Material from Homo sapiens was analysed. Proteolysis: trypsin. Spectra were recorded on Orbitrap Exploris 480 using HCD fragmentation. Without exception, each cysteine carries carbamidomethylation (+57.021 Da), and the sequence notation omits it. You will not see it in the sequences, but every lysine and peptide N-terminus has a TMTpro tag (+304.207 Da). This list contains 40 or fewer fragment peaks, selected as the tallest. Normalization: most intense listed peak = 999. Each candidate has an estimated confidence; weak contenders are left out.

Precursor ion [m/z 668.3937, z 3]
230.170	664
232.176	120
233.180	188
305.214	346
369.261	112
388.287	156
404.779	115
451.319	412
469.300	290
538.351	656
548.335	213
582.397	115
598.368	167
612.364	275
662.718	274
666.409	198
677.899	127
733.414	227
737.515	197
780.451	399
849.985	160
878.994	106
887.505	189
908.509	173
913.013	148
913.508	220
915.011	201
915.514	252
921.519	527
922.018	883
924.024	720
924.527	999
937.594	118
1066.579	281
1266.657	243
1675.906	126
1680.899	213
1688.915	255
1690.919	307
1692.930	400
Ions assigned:
* 451.319 = y1 +K
* 538.351 = y2 +S
* 666.409 = y3 +Q
* 780.451 = y4 +N
* 908.509 = y5 +Q
* 1066.579 = y7 +GT
* 1266.657 = y9 +AE
* 737.515 = b1 +K
* 369.261 = b1++
* 404.779 = b2++ +A
* 937.594 = b3 +E
* 469.300 = b3++
* 548.335 = b5++ +GT
* 612.364 = b6++ +Q
* 733.414 = b8++ +NQ
* 662.718 = precursor-NH3+++
* 305.214 = cleaved tag
Top candidate: KAEGTQNQSK
Confidence: confident, 99%
Alternative assignments: none found
Formula: C67[13C]21H150N18[15N]6O27; Share of listed intensity explained: 38%; Cleavages seen: 8 of 9; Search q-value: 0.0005; Source protein: Ribosome-binding protein 1 (RRBP1, Q9P2E9); Location: 201-210; Protein's organism: Homo sapiens; Observed mass: 2002.159 Da; Order taken from the database: G4-T5